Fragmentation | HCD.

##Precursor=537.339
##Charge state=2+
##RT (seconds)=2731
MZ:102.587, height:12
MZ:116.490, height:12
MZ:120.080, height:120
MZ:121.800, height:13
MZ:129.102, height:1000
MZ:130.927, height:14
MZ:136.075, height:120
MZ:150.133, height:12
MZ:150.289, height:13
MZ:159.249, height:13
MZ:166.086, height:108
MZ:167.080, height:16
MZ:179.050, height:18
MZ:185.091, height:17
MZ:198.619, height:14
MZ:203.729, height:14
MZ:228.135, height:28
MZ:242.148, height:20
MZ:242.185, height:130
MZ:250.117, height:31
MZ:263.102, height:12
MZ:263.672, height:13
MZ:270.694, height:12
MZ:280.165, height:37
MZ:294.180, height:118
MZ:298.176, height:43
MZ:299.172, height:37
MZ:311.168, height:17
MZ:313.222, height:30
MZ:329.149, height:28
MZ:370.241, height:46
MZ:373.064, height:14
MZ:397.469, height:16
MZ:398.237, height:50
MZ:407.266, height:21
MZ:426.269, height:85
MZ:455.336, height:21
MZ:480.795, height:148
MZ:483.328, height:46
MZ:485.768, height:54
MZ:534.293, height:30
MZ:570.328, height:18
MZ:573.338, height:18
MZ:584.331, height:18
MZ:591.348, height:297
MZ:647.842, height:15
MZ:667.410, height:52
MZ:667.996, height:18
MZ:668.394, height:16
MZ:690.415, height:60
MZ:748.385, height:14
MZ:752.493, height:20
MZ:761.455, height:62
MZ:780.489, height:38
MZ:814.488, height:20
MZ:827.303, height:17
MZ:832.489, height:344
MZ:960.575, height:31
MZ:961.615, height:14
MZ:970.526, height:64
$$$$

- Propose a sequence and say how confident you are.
  IKAAVPSIKF
Probability correct: 0.99

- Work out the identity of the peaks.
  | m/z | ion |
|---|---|
| 120.080 | imm F |
| 166.086 | y1 |
| 167.080 | int. PS-18 |
| 185.091 | int. PS |
| 242.148 | int. AAV |
| 242.185 | b2 |
| 280.165 | int. PSI-18 |
| 294.180 | y2 |
| 298.176 | int. PSI |
| 313.222 | b3 |
| 370.241 | int. KAAV |
| 407.266 | y3 |
| 426.269 | int. PSIK |
| 480.795 | y9^2 |
| 483.328 | b5 |
| 573.338 | y5-18 |
| 591.348 | y5 |
| 667.410 | b7 |
| 690.415 | y6 |
| 761.455 | y7 |
| 780.489 | b8 |
| 832.489 | y8 |
| 960.575 | y9 |

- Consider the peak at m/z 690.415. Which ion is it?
  m/z 690.415 is labelled y6, which refers to the last 6 residues (VPSIKF), charge 1+.

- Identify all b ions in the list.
  b2, b3, b5, b7 and b8.

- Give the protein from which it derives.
  Phosphoglycerate kinase 1 (PGK1, P00558), residues 40 to 49.

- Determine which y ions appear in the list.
  y1, y2, y3, y5, y6, y7, y8 and y9.